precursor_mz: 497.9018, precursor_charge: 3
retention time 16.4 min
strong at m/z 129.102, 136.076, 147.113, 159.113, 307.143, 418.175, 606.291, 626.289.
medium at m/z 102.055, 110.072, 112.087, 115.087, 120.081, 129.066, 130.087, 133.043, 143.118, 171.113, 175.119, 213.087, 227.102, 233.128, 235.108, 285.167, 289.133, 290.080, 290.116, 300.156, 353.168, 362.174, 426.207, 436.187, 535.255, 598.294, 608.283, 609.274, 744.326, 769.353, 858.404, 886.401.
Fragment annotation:
mz,ion
626.289,b6
307.143,y2
136.076,imm. Y
129.102,y1-H2O
418.175,y3-H2O
606.291,y5
147.113,y1
598.294,a6
436.187,y3
130.087,y1-NH3
143.118,internal-AV-CO
285.167,b3
535.255,y4
102.055,imm. E
129.066,b2
171.113,internal-AV
608.283,b6-H2O
769.353,y6
426.207,internal-GRPD
133.043,imm. C(cam)
289.133,y2-H2O
362.174,b7++
858.404,a8
227.102,internal-EP
353.168,b7-H2O++
300.156,internal-AVE
886.401,b8
290.116,y2-NH3
290.080,internal-EC[+57.0215]
112.087,imm. R-NH3
213.087,internal-PD
235.108,internal-YA
Candidate sequences:
1) AGRPDEPYAVEC[+57.0215]K [99%]
PTMs: carbamidomethylation on C12
Calculated monoisotopic mass: 1490.6824 Da
Bond coverage: 9 of 12
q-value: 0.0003
From protein: TNase-like domain-containing protein (PHATRDRAFT_50440, B7GE46)
Residues: 432-444
Stretches of unproven order: A1-G2, P4-E6

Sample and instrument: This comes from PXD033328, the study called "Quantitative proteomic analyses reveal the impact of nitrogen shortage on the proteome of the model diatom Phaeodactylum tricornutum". The sample was prepared from Phaeodactylum tricornutum. The study provides a reference proteome of the model diatom Phaeodactylum tricornutum under nitrogen shortage. Cells were grown for 7 days in triplicate flasks in nitrogen-rich (10N10P) or nitrate-free (00N10P) artificial seawater medium, and proteomes were compared by label-free quantitative proteomics. Experimental condition: strain: Pt1 CCMP2561; material: cells; time: 7 days. Proteins were cut into peptides with trypsin. The peptide ions were fragmented by HCD; the mass spectrometer was Q Exactive HF.